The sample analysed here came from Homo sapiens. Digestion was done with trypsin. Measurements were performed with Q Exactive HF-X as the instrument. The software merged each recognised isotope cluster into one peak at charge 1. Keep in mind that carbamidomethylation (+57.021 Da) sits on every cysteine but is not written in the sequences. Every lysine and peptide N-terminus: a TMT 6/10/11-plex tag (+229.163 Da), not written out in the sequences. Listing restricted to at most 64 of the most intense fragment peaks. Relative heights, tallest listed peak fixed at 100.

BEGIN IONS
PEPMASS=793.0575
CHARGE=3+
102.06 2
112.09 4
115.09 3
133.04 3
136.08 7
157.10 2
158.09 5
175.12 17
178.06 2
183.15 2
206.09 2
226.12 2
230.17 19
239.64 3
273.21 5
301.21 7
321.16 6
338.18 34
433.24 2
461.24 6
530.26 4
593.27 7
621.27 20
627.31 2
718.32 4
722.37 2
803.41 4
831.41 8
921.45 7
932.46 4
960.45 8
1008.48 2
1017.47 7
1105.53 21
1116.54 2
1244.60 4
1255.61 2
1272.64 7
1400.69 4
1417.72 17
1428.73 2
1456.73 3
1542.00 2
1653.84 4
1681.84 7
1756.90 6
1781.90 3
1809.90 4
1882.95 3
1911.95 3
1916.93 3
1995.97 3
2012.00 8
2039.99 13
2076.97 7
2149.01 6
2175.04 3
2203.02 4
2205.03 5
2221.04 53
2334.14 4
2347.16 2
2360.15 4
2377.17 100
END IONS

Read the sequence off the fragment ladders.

Charge 3+ and m/z 793.0575 put the neutral mass of the precursor at 2376.151 Da.

y ions, from the C-terminus, starting at water plus a proton (19.018):
y1 175.12: +156.10 = R
y2 338.18: +163.06 = Y
y ion 921.45: +583.27 = residues not identified by this step
y ion 1008.48: +87.03 = S
y ion 1105.53: +97.05 = P
y ion 1417.72: +312.19 = a gap consistent with R + R
y ion 1756.90: +339.18 = residues not identified by this step
y ion 1916.93: +160.03 = C(+57.02)
y ion 2076.97: +160.04 = C(+57.02)
Subtract the last y ion from the whole peptide (MH+): 300.19 = A with the terminal +229.16

b series read N-terminus first; origin at a proton (1.007):
b1 301.21: +300.20 = A with the terminal +229.16
b2 461.24: +160.03 = C(+57.02)
b3 621.27: +160.03 = C(+57.02)
b4 718.32: +97.05 = P
b5 831.41: +113.09 = L/I
b6 960.45: +129.04 = E
b7 1017.47: +57.02 = G
b8 1116.54: +99.07 = V
b9 1272.64: +156.10 = R
b11 1456.73: +184.09 = a mass that would fit P + S
b13 1681.84: +225.11 = a mass that would fit P + Q
b14 1809.90: +128.06 = Q
b16 2039.99: +230.09 = a mass that would fit E + T, or M + V
The gap from the last b ion to the whole peptide (MH+, less water) is 319.16, which corresponds to a mass that would fit R + Y

These steps get as far as ACCPLEGVRPS[gap 225.11]Q[gap 230.09]YR, leaving the gaps open. Each L may be isoleucine.

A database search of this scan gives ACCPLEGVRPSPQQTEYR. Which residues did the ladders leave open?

- PQ: calculated 225.111, observed 225.11
- TE: calculated 230.090, observed 230.09
Whole peptide: calculated 2376.152 Da, measured 2376.151.

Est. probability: 0.99
Ion assignments: imm(E) 102.06; imm(R-NH3) 112.09; imm(C(cam)) 133.04; imm(Y) 136.08; int GV 157.10; y1-NH3 158.09; y1 175.12; int PQ 226.12; tag ion 230.17; a1 273.21; b1 301.21; y2-NH3 321.16; y2 338.18; a2 433.24; b2 461.24; a3 593.27; b3 621.27; b4 718.32; a5 803.41; b5 831.41; y7 921.45; a6 932.46; b6 960.45; y8 1008.48; b7 1017.47; y9 1105.53; b8 1116.54; y10-NH3 1244.60; b9-NH3 1255.61; b9 1272.64; y12-NH3 1400.69; y12 1417.72; a11 1428.73; b11 1456.73; a13 1653.84; b13 1681.84; y15 1756.90; a14 1781.90; b14 1809.90; y16 1916.93; a16 2012.00; b16 2039.99; y17 2076.97; parent 2377.17